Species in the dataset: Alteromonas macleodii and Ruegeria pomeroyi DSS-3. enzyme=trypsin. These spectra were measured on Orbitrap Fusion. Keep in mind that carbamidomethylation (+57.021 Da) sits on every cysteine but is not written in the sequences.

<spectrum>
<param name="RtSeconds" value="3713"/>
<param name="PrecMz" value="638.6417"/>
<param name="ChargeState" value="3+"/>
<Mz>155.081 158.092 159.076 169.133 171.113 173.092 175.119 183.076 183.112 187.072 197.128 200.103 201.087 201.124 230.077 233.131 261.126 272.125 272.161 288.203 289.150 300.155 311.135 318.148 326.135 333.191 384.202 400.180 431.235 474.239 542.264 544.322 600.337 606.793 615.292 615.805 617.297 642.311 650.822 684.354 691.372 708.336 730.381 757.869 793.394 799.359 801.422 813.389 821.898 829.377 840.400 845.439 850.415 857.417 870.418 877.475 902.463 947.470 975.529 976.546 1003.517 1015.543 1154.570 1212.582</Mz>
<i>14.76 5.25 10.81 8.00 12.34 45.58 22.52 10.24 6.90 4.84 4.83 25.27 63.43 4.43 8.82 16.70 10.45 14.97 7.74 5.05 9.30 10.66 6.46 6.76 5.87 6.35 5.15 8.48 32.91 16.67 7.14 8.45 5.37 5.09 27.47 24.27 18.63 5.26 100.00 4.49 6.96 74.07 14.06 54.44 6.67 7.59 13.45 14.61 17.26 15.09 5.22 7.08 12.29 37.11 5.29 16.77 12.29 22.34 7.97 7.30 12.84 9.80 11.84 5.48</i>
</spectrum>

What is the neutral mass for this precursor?
First m/z − 1.00728, then × 3: 1912.903 Da.

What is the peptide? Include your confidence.
1) AEAQVDAPFRPDADQAGR (confidence 0.99)

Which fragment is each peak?
| m/z | ion |
|---|---|
| 650.822 | y12 2+ |
| 708.336 | y13 2+ |
| 201.087 | b2 |
| 757.869 | y14 2+ |
| 173.092 | a2 |
| 857.417 | y16 2+ |
| 431.235 | y4 |
| 200.103 | AQ internal |
| 175.119 | y1 |
| 617.297 | y6 |
| 821.898 | y15 2+ |
| 829.377 | y8 |
| 272.125 | b3 |
| 813.389 | y15-NH3 2+ |
| 183.076 | b2-H2O |
| 400.180 | b4 |
| 1212.582 | y11-NH3 |
| 642.311 | y12-NH3 2+ |
| 158.092 | y1-NH3 |
| 606.793 | y11-NH3 2+ |
| 187.072 | DA internal |
Probably co-isolated: SALTTADAGVAAAR [z=2] - b2 159.076, b3 272.161, y6 544.322, y8 730.381, y9 801.422, y10 902.463, y11 1003.517